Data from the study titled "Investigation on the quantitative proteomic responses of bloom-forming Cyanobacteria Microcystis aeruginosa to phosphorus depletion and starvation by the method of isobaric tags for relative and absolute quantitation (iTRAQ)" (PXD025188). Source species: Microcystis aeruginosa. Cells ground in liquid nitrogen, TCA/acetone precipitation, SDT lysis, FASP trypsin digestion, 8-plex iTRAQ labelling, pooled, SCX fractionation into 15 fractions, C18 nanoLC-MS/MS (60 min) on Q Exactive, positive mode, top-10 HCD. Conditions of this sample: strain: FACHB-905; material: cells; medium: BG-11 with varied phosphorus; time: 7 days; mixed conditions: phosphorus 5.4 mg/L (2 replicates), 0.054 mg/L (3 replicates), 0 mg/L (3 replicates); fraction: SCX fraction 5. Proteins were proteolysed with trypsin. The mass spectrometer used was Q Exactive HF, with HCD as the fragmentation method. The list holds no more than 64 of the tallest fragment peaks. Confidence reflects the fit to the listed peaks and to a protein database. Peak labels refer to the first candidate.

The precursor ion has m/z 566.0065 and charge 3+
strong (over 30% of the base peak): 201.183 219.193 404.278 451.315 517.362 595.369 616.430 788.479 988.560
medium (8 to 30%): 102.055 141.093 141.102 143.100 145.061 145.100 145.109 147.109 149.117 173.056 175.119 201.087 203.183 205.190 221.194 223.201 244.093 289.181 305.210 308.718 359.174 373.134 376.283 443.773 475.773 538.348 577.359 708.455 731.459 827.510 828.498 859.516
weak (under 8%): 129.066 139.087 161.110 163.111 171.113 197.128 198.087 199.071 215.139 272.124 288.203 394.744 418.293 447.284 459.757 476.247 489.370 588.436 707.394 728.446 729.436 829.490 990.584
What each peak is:
* 451.315 = y1
* 538.348 = y2
* 595.369 = y3
* 708.455 = y4
* 404.278 = b1
* 517.362 = b2
* 616.430 = b3
* 731.459 = b4
* 788.479 = b5
* 859.516 = b6
* 988.560 = b7
* 577.359 = y3-H2O
* 289.181 = y3-H2O^2
* 376.283 = a1
* 489.370 = a2
* 588.436 = a3
* 129.066 = int GA
* 145.061 = int GS
* 171.113 = int LG
* 173.056 = int N(deam)G
* 201.087 = int AE
* 244.093 = int N(deam)GA
* 272.124 = int VN(deam)G
* 373.134 = int N(deam)GAE
* 102.055 = imm(E)
* 305.210 = whole tag
Peptide: (itraq8)-VLVN(deam)GAELGSK(itraq8) (secure)
Molecular formula: C61[13C]14H130N18[15N]2O23; Theoretical neutral mass: 1695.0028 Da; Precursor mass error: -3.0 ppm; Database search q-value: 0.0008; Species: Microcystis aeruginosa